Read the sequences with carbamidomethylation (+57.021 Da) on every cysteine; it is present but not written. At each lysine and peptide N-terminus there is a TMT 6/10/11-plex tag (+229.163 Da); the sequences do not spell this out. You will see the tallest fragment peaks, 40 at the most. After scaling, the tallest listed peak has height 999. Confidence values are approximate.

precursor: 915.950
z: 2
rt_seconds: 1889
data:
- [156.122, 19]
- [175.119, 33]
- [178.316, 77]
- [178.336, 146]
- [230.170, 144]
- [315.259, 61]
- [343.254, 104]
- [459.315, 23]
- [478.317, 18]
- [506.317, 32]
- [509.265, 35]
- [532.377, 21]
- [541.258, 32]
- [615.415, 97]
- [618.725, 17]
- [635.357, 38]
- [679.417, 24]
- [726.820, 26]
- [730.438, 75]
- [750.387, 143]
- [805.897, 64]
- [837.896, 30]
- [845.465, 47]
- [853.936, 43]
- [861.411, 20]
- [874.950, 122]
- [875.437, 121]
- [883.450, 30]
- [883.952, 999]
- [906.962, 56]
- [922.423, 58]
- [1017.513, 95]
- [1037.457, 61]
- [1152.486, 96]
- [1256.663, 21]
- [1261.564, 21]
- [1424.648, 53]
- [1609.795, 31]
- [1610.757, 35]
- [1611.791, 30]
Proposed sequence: IYEDGDDDM[Oxidation]KR
Chance of being right: 99%
Mods: oxidation on M9
Molecular formula: C71[13C]8H125N17[15N]2O28S
Calculated monoisotopic mass: 1829.8871 Da
Intensity explained: 70%
Bond coverage: 9 of 10
Protein: Calcyclin-binding protein (CACYBP, Q9HB71)
Location: 198-208
Precursor neutral mass: 1829.885 Da
Order not fixed by the main ion series: G5-D6
Peak annotations: y1 at 175.119; whole tag at 230.170; a1 at 315.259; b1 at 343.254; a2 at 478.317; b2 at 506.317; y2 at 532.377; y7^2 at 541.258; y3-CH4SO at 615.415; b3 at 635.357; y3 at 679.417; y4-CH4SO at 730.438; b4 at 750.387; y5-CH4SO at 845.465; prec-CH4SO^2 at 883.952; b6 at 922.423; y7-CH4SO at 1017.513; b7 at 1037.457; b8 at 1152.486; y10-CH4SO at 1424.648

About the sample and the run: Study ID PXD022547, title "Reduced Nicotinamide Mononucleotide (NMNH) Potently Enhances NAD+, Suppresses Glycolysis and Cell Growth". Material from Homo sapiens was analysed. Experimental condition: material: cultured cells. The peptides result from digestion with trypsin. How were the spectra acquired? On Orbitrap Fusion Lumos, using HCD.